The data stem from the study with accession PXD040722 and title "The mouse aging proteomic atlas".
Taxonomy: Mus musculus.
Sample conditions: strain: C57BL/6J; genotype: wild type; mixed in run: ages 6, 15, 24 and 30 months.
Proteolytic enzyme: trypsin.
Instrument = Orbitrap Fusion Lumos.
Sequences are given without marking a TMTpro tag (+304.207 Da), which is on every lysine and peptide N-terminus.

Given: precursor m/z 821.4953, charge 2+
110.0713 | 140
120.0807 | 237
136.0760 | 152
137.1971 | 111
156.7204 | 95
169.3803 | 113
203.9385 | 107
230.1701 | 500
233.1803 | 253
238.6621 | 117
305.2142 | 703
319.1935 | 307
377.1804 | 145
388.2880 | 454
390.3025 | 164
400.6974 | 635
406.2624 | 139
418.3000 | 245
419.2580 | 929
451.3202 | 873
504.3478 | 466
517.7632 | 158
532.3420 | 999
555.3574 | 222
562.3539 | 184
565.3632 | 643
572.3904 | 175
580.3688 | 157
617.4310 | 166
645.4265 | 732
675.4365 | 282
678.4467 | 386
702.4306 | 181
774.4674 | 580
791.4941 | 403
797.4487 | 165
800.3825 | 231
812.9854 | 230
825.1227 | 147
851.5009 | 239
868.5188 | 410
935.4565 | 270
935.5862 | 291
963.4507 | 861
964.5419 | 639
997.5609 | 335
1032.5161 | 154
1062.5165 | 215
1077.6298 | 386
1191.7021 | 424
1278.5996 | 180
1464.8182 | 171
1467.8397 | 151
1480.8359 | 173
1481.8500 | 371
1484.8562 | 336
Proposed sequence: NLIEW(kyn)LNK
ID confidence: 0.90
Mods: oxidation to kynurenine on W5; Mass error: +0.8 ppm; Share of listed intensity explained: 47%; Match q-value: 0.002; Neutral mass: 1640.976 Da
Assigned peaks:
  532.3420 b_2
  419.2580 b_1
  451.3202 y_1
  645.4265 b_3
  305.2142 whole tag
  565.3632 y_2
  964.5419 b_5
  774.4674 b_4
  504.3478 a_2
  868.5188 y_4
  1077.6298 b_6
  678.4467 y_3
  997.5609 y_5
  851.5009 y_4-NH3
  812.9854 parent-NH3^2
  617.4310 a_3